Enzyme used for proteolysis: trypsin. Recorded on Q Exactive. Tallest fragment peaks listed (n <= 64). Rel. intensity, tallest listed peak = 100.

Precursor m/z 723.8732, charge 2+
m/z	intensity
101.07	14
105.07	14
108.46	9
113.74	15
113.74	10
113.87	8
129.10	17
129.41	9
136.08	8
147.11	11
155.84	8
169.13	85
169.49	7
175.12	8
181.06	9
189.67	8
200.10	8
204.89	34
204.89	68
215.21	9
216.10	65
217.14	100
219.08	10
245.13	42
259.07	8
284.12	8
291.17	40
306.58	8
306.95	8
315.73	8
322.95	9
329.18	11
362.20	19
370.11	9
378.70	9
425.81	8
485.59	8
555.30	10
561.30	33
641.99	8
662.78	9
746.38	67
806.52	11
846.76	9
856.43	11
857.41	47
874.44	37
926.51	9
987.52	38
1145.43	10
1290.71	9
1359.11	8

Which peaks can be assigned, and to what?
147.11 -> y1, 291.17 -> y3, 362.20 -> y4, 561.30 -> y6, 746.38 -> y8, 874.44 -> y9, 987.52 -> y10, 245.13 -> b2, 129.10 -> y1-H2O, 856.43 -> y9-H2O, 857.41 -> y9-NH3, 555.30 -> b5-H2O, 217.14 -> a2, 200.10 -> int QA, 216.10 -> int SQ, 219.08 -> int MS, 329.18 -> int SQL, 101.07 -> Imm-Q

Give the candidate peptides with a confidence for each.
LMSQLQGQAQAGSK
How sure: very strong, 99%